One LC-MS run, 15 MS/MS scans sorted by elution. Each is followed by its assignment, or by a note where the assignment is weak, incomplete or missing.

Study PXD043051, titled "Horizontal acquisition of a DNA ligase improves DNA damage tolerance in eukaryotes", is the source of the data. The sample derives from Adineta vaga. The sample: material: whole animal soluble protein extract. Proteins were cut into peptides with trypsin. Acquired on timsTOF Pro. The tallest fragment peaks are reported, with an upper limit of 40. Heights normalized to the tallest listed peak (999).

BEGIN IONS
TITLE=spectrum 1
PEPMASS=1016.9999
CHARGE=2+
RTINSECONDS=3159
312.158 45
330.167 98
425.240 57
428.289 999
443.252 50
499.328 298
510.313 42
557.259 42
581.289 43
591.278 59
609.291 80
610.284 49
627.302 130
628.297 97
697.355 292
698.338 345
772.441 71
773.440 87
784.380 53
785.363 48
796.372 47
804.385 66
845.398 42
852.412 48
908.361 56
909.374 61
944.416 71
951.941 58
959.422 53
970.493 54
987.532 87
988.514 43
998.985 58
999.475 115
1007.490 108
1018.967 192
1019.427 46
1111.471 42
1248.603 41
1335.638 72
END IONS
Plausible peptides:
#1 ETVLSN[-17.0265]ASC[+57.0215]TTNC[+57.0215]LAPLAK [40%]
#2 other [60%]
Precursor neutral mass: 2031.985 Da
What each peak is: b3-18 at 312.158, b3 at 330.167, b4-18 at 425.240, y4 at 428.289, b4 at 443.252, y5 at 499.328, b6-18 at 609.291, b6 at 627.302, b7 at 698.338, y7 at 772.441, b8 at 785.363, y16^2 at 852.412, y9 at 987.532, y11 at 1248.603, y12 at 1335.638

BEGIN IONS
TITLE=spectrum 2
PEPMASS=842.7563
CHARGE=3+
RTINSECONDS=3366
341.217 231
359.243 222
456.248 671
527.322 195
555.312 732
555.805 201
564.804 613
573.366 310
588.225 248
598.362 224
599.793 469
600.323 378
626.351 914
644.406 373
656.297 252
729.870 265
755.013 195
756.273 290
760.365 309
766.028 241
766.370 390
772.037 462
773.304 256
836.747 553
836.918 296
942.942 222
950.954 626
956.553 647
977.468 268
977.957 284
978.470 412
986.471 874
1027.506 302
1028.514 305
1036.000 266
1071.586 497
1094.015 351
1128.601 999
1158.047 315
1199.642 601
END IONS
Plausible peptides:
#1 LVQDVANNTNEEAGDGT[-18.0106]TAATILAR [45%]
#2 LVQDVANNTNEEAGDGTT[-18.0106]AATILAR [45%]
#3 other [10%]
Precursor neutral mass: 2525.247 Da
What each peak is for the leading candidate: b3 at 341.217, y3 at 359.243, b4 at 456.248, a5 at 527.322, b5 at 555.312, y12-18^2 at 555.805, y12^2 at 564.804, y5 at 573.366, y13^2 at 600.323, b6 at 626.351, y6 at 644.406, y23^3 at 772.037, p-18^3 at 836.747, y17^2 at 836.918, y19^2 at 950.954, y10 at 956.553, y20-18^2 at 977.468, y20-17^2 at 977.957, y20^2 at 986.471, y21-17^2 at 1027.506, y21^2 at 1036.000, y11 at 1071.586, y12 at 1128.601, y13 at 1199.642

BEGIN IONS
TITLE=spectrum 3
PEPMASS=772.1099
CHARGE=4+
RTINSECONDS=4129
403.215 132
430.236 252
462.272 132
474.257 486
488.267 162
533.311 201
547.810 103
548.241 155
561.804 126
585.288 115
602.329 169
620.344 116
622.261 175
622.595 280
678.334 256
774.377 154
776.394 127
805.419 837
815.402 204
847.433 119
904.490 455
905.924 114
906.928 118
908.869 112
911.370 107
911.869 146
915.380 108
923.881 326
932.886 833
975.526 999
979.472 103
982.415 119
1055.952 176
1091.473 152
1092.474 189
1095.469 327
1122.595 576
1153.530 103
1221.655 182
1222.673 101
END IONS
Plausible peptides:
#1 KIGYASQGVAFVPISGWHGDNM[+15.9949]IEPTEK with a calcium ion in place of two protons (+37.947 Da) (unlocalised) [10%]
#2 KIGYASQGVAFVPISGWH[+15.9949]GDNMIEPTEK plus a calcium ion in place of two protons (+37.947 Da), site not determined [10%]
#3 KIGYASQGVAFVP[+15.9949]ISGWHGDNMIEPTEK, carrying a calcium ion in place of two protons (+37.947 Da) at an undetermined site [10%]
#4 KIGYASQGVAFVPISGW[+15.9949]HGDNMIEPTEK, carrying a calcium ion in place of two protons (+37.947 Da) at an undetermined site [10%]
#5 other [60%]
Precursor neutral mass: 3084.410 Da
What each peak is for the leading candidate: b8^2 at 403.215, b4 at 462.272, y4 at 474.257, b10^2 at 488.267, b5 at 533.311, b11^2 at 561.804, y5-18 at 585.288, b6-18 at 602.329, b6 at 620.344, y16^3 at 622.261, y16^3 isotope at 622.595, internal-PISGWH at 678.334, b8 at 805.419, b9 at 904.490, y16-18^2 at 923.881, y16^2 at 932.886, b10 at 975.526, y17^2 at 982.415, y18^2 at 1055.952, y19^2 at 1091.473, b11 at 1122.595, b12 at 1221.655

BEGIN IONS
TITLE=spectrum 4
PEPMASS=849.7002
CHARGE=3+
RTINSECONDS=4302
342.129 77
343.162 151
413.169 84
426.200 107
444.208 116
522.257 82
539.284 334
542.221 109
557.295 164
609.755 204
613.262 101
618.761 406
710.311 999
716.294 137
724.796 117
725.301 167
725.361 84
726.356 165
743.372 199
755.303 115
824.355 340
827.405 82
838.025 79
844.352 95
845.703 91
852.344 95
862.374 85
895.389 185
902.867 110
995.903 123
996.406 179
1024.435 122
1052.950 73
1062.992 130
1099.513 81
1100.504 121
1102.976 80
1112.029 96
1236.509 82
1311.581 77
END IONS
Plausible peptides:
#1 DNLTLWTS[-18.0106]DAPDADEANPPEEHQ [20%]
#2 DNLTLWTSD[-18.0106]APDADEANPPEEHQ [15%]
#3 other [65%]
Precursor neutral mass: 2546.079 Da
What each peak is for the leading candidate: b3 at 343.162, b4-18 at 426.200, b4 at 444.208, b5-18 at 539.284, y4 at 542.221, b5 at 557.295, y11-18^2 at 609.755, y11^2 at 618.761, y13-17^2 at 716.294, y13^2 at 724.796, y13^2 isotope at 725.301, b6-18 at 725.361, b6-17 at 726.356, b6 at 743.372, b7-17 at 827.405, y16^2 at 852.344, y17^2 at 902.867, y18^2 at 995.903, y18^2 isotope at 996.406, b10 at 1099.513, y20^2 at 1102.976, y11 at 1236.509, b12 at 1311.581

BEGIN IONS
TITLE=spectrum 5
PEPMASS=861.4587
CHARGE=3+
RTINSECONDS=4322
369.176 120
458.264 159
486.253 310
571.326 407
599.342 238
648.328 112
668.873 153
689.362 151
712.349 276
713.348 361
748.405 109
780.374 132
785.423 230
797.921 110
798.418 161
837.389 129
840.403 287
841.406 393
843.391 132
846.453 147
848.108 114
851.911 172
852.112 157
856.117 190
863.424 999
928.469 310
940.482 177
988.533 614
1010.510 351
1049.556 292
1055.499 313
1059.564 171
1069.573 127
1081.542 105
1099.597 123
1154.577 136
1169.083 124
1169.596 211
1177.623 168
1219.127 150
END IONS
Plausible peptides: none found
Precursor neutral mass: 2581.354 Da

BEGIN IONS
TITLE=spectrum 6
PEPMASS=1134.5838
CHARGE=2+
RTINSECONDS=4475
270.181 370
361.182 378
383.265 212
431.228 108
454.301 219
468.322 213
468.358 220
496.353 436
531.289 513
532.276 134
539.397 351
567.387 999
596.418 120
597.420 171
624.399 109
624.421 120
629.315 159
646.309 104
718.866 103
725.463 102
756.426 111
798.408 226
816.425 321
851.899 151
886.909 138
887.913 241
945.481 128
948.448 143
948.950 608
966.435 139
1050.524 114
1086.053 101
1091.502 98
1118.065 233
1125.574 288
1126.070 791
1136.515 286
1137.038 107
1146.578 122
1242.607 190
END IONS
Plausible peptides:
#1 GLVLLAGTDGENT[-18.0106]TQGLDGLGER [25%]
#2 GLVLLAGTDGENTT[-18.0106]QGLDGLGER [25%]
#3 GLVLLAGTD[-18.0106]GENTTQGLDGLGER [10%]
#4 GLVLLAGTDGE[-18.0106]NTTQGLDGLGER [10%]
#5 other [30%]
Precursor neutral mass: 2267.153 Da
What each peak is for the leading candidate: b3 at 270.181, y3 at 361.182, b4 at 383.265, a5 at 468.358, b5 at 496.353, y5 at 531.289, b6 at 567.387, b7 at 624.399, y6 at 646.309, b8 at 725.463, y8-18 at 798.408, y8 at 816.425, y18^2 at 886.909, p-18^2 at 1125.574, p-17^2 at 1126.070, y12 at 1242.607

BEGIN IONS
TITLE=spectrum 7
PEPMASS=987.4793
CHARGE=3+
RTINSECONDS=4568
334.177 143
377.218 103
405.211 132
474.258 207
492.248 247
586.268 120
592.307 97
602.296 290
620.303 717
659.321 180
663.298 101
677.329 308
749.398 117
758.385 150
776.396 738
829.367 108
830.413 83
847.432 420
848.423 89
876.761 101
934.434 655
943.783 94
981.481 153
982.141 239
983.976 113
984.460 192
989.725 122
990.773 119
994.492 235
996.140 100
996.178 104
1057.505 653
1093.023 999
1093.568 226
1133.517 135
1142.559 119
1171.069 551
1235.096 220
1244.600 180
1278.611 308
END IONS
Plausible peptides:
#1 IGYASQGVAFVPISGWH[+57.0215]GDNMIEPTEK [45%]
#2 IGYASQGVAFVPISGWHGDNM[+57.0215]IEPTEK [15%]
#3 IGYASQGVAFVPISGWHGDNMIE[+57.0215]PTEK [5%]
#4 other [35%]
Precursor neutral mass: 2959.416 Da
What each peak is for the leading candidate: b3 at 334.177, a4 at 377.218, b4 at 405.211, y4 at 474.258, b5 at 492.248, y5-17 at 586.268, a6 at 592.307, b6-18 at 602.296, b6 at 620.303, b7-18 at 659.321, b7 at 677.329, b8-18 at 758.385, b8 at 776.396, y14^2 at 829.367, b9-17 at 830.413, b9 at 847.432, y16^2 at 934.434, p-18^3 at 981.481, y17^2 at 983.976, b10 at 994.492, b20^2 at 1057.505, y19^2 at 1093.023, b11 at 1093.568, y10 at 1133.517, y20^2 at 1142.559, y21^2 at 1171.069, y22^2 at 1235.096, y23^2 at 1278.611

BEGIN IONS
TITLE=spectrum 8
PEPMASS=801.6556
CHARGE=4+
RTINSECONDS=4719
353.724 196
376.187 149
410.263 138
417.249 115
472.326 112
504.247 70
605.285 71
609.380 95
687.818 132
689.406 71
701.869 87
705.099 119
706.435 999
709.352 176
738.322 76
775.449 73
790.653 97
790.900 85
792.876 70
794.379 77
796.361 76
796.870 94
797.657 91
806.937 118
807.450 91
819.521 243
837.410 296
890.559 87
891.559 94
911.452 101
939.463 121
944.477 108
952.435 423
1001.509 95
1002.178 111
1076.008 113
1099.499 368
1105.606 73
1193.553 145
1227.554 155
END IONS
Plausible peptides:
#1 TTGIVLDSGDGVTHTVPIYEGYALPHAILR plus a calcium ion in place of two protons (+37.947 Da), site not determined [40%]
#2 other [60%]
Precursor neutral mass: 3202.593 Da
What each peak is: y6^2 at 353.724, y7^2 at 410.263, y4 at 472.326, y5 at 609.380, y6-17 at 689.406, y12^2 at 701.869, y6 at 706.435, b7 at 738.322, b16^2 at 796.361, y14^2 at 806.937, y7 at 819.521, y8 at 890.559, y8 isotope at 891.559, b26^3 at 911.452, y26^3 at 944.477, b21^2 at 1076.008

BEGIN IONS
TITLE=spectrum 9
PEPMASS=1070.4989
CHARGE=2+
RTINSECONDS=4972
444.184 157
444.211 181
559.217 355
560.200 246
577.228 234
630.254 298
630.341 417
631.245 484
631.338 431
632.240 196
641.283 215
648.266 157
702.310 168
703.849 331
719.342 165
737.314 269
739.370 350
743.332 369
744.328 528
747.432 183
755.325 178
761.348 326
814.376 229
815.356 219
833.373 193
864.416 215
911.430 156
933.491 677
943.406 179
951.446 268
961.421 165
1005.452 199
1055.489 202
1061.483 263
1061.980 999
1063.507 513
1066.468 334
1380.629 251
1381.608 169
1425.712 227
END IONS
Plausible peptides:
#1 QAFDDAIAELDT[-18.0106]LNEDSYK [30%]
#2 other [70%]
Precursor neutral mass: 2138.983 Da
What each peak is: b5-18 at 559.217, b5-17 at 560.200, b5 at 577.228, b6-18 at 630.254, b6-17 at 631.245, y5 at 641.283, b6 at 648.266, y6-18 at 737.314, b7-18 at 743.332, b7-17 at 744.328, y6 at 755.325, b7 at 761.348, b8-18 at 814.376, b8-17 at 815.356, y8 at 951.446, b9 at 961.421, p-18^2 at 1061.483, p-17^2 at 1061.980, y9 at 1066.468

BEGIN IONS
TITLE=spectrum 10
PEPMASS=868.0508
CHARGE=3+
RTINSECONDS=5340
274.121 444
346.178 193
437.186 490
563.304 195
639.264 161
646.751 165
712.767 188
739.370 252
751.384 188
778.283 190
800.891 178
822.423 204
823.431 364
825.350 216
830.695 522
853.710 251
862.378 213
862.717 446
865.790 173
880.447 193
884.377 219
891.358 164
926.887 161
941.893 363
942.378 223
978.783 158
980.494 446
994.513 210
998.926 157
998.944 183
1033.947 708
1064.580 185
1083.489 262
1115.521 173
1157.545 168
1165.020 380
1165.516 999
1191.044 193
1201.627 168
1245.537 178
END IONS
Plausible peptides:
#1 LC[+57.0215]YVALDFEQEMATAASTSSLEK plus a calcium ion in place of two protons (+37.947 Da), site not determined [40%]
#2 other [60%]
Precursor neutral mass: 2601.131 Da
What each peak is: b2 at 274.121, b3 at 437.186, y5 at 563.304, y7 at 751.384, y8 at 822.423, p-17^3 at 862.378, p-17^3 isotope at 862.717, y16^2 at 884.377, y17^2 at 941.893, y10 at 994.513, y19^2 at 1033.947, y20^2 at 1083.489, y21^2 at 1165.020, y21^2 isotope at 1165.516

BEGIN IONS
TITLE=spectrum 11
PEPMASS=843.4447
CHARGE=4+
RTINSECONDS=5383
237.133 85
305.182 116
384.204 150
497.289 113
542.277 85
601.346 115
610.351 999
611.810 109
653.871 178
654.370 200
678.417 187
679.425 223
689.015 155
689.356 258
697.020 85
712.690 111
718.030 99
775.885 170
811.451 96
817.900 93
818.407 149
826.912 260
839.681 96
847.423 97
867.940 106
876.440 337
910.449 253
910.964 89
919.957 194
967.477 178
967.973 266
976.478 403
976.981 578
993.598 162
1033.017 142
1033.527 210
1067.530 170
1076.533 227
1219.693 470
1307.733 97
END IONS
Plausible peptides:
#1 AHFVSNIDGTHISETVSK[+27.9949]LSPETTLFIIASK [15%]
#2 AHFVSNIDGTHIS[+27.9949]ETVSKLSPETTLFIIASK [5%]
#3 AHFVSNIDGTHISETVS[+27.9949]KLSPETTLFIIASK [5%]
#4 AHFVSNIDGT[+27.9949]HISETVSKLSPETTLFIIASK [5%]
#5 other [70%]
Precursor neutral mass: 3369.750 Da
What each peak is for the leading candidate: y3 at 305.182, internal-HFV at 384.204, b5 at 542.277, y11-18^2 at 601.346, y11^2 at 610.351, y12^2 at 653.871, y12^2 isotope at 654.370, y6 at 678.417, b19^3 at 689.015, b19^3 isotope at 689.356, b20^3 at 718.030, b18-18^2 at 967.477, b18-17^2 at 967.973, b18^2 at 976.478, b18^2 isotope at 976.981, y9 at 993.598, b19^2 at 1033.017, b19^2 isotope at 1033.527, b20-18^2 at 1067.530, b20^2 at 1076.533, y11 at 1219.693

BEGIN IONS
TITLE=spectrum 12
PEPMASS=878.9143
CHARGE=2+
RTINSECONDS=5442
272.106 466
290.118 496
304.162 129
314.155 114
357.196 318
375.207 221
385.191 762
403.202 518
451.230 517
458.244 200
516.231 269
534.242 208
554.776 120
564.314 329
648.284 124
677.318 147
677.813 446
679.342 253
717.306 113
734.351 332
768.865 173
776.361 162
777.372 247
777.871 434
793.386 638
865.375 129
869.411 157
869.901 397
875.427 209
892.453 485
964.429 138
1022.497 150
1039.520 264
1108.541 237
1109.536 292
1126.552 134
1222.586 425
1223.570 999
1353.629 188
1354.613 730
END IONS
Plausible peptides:
#1 AMSIMN[-17.0265]SFVNDIFER [55%]
#2 other [45%]
Precursor neutral mass: 1755.814 Da
What each peak is: b3-18 at 272.106, b3 at 290.118, y2 at 304.162, a4 at 375.207, b4-18 at 385.191, b4 at 403.202, y3 at 451.230, b5-18 at 516.231, b5 at 534.242, y9-18^2 at 554.776, y4 at 564.314, y11^2 at 677.813, y5 at 679.342, y12^2 at 734.351, y13-18^2 at 768.865, y6-17 at 776.361, y13^2 at 777.871, y6 at 793.386, p-18^2 at 869.901, y7-17 at 875.427, y7 at 892.453, b9 at 964.429, y8-17 at 1022.497, y8 at 1039.520, y9-18 at 1108.541, y9-17 at 1109.536, y9 at 1126.552, y10 at 1223.570, y11 at 1354.613

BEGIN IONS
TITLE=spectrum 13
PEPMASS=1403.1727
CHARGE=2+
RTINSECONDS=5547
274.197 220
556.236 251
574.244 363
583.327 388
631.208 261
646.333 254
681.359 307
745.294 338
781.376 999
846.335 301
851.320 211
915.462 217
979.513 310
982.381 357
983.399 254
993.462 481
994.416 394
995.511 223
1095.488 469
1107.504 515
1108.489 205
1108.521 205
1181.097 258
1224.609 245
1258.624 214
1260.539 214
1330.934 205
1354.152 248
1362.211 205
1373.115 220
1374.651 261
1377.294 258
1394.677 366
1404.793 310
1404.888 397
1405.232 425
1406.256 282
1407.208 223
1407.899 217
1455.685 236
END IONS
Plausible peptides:
#1 C[+39.9949]KDDELTHLYTLILNPDNTYEVR [35%]
#2 other [65%]
Precursor neutral mass: 2804.331 Da
What each peak is: b5 at 631.208, y6 at 781.376, b8 at 982.381, y8 at 993.462, b9 at 1095.488, y9 at 1107.504, y21-18^2 at 1258.624, p-17^2 at 1394.677

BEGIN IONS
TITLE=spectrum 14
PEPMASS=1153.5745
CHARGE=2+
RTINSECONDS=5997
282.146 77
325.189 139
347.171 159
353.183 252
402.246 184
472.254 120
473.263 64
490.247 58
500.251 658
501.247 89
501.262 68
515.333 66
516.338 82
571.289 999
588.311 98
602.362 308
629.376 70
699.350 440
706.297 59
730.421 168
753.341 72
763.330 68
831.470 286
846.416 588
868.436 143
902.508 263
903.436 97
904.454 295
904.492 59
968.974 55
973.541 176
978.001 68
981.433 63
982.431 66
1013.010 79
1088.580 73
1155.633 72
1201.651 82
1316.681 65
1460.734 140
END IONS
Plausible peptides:
#1 [-18.0106]-EVAAFAQFGSDLDAATQSLLNR [75%]
#2 other [25%]
Precursor neutral mass: 2305.134 Da
What each peak is: b3 at 282.146, a4 at 325.189, internal-FAQ at 347.171, b4 at 353.183, y3 at 402.246, a5 at 472.254, b5 at 500.251, y4 at 515.333, b6 at 571.289, y5 at 602.362, b7 at 699.350, y6 at 730.421, y7 at 831.470, b8 at 846.416, y16^2 at 868.436, y8 at 902.508, b9 at 903.436, y18-17^2 at 968.974, y9 at 973.541, y19^2 at 1013.010, y10 at 1088.580, y11 at 1201.651, y12 at 1316.681, y14 at 1460.734

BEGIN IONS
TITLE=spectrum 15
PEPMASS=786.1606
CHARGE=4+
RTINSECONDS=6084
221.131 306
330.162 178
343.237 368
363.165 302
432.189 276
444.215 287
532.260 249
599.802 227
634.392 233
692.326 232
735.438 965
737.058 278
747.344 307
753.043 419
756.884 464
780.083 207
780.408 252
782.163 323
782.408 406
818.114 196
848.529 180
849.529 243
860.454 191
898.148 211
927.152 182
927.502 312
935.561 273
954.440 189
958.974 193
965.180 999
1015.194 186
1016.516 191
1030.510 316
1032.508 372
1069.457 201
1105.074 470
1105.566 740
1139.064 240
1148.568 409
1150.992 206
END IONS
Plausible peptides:
#1 TFNSVE[+14.0157]IKPEMVGHYLGE[+14.0157]FSITYKPVK [25%]
#2 TFNSVE[+14.0157]IKPE[+14.0157]MVGHYLGEFSITYKPVK [10%]
#3 other [65%]
Precursor neutral mass: 3140.613 Da
What each peak is for the leading candidate: a2 at 221.131, y3 at 343.237, b3 at 363.165, b4-18 at 432.189, y5 at 634.392, b6 at 692.326, y6 at 735.438, y19^3 at 737.058, y7 at 848.529, y23^3 at 898.148, y24^3 at 927.152, y8 at 935.561, b17^2 at 958.974, y25^3 at 965.180, b18^2 at 1030.510, y19^2 at 1105.074, b20-17^2 at 1139.064